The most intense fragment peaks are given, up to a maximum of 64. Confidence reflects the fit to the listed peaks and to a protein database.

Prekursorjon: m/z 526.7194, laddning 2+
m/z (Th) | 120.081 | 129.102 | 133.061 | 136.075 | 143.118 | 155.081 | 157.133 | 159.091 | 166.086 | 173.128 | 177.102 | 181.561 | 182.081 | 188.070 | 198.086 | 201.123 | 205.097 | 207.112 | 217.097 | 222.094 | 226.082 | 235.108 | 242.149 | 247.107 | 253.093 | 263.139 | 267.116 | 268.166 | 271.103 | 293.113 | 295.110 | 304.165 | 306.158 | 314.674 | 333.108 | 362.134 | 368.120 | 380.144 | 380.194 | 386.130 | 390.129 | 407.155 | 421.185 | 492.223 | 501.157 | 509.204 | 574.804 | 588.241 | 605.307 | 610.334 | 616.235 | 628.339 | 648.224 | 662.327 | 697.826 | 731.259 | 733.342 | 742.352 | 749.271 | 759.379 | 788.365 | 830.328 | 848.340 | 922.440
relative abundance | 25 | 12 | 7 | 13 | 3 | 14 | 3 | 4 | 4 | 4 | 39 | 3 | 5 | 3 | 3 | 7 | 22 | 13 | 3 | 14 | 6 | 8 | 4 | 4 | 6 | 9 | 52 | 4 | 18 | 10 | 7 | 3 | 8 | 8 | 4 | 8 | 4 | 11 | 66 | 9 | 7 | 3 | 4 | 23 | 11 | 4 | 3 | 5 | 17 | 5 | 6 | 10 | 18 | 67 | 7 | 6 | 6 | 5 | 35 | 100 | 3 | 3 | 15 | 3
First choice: GFVTFDDHD - almost certain, 99%
Molecular formula: C47H61N11O17
Theoretical neutral mass: 1051.4247 Da
Precursor mass error: -0.4 ppm
Bond coverage: 6 of 8
Protein match: Heterogeneous nuclear ribonucleoproteins A2/B1 (HNRNPA2B1, P22626)
Protein's organism: Homo sapiens
Neutral mass: 1051.424 Da
Peptide ends: one end was not made by the enzyme
Explained peaks:
- imm(F), 120.081
- a(2), 177.102
- b(2), 205.097
- y(2)-H2O, 253.093
- y(2), 271.103
- b(3), 304.165
- y(3)-H2O, 368.120
- y(3), 386.130
- y(4), 501.157
- y(5), 648.224
- y(6)-H2O, 731.259
- y(6), 749.271
- y(7)-H2O, 830.328
- y(7), 848.340

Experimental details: The analysed material came from Homo sapiens. enzyme=chymotrypsin. Setup: Orbitrap Eclipse, HCD.